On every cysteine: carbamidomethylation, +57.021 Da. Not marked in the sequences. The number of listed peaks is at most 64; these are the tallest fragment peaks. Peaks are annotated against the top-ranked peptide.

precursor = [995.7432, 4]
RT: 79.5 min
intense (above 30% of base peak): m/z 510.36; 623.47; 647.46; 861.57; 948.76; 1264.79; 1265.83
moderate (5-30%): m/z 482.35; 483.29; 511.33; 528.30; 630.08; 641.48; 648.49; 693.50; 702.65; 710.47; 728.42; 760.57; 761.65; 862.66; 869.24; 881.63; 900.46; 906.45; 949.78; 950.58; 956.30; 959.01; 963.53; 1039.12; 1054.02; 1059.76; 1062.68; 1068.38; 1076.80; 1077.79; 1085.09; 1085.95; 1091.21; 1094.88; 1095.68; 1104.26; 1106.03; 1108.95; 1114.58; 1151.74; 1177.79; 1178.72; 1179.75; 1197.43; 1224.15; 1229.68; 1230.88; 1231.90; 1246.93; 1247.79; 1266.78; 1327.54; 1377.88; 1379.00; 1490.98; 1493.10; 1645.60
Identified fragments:
- b5-H2O, 510.36
- b5-H2O isotope, 511.33
- b5, 528.30
- b6-H2O, 623.47
- b6, 641.48
- y5, 647.46
- y5 isotope, 648.49
- b7-H2O, 710.47
- b7, 728.42
- y6, 760.57
- y7, 861.57
- y7 isotope, 862.66
- y8, 948.76
- y8 isotope, 949.78
- y9, 1076.80
- y28+++, 1085.09
- y19++, 1104.26
- y20-H2O++ or y30+++, 1151.74
- y10, 1177.79
- y31+++, 1197.43
- b33+++, 1231.90
- y11, 1264.79
- y11 isotope, 1265.83
- y22++ or b13, 1327.54
- y12, 1377.88
- y13, 1490.98
Putative peptide: EGFGHLSPTGNTEFWLGNEKIHLISTQSTIPYVLR with a calcium ion in place of two protons (+37.947 Da) (unlocalised)
Probability: 90%

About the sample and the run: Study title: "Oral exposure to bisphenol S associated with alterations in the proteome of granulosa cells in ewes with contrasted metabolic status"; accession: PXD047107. In terms of species, the sample is from Ovis aries. Granulosa cells lysed in SDS buffer; 50 µg protein run on SDS-PAGE, cut into 4 strips, in-gel reduced, alkylated, trypsin digested, C18 cleaned; nanoLC (C18, 90 min gradient) on LTQ Orbitrap Velos Pro, positive DDA top-20 CID. Conditions of this sample: strain: Ile-de-France; material: granulosa cells from preovulatory follicles; fraction: gel band 1. The protease here was trypsin. Note that the instrument was LTQ Orbitrap Velos. Fragment tolerance: 0.5 m/z.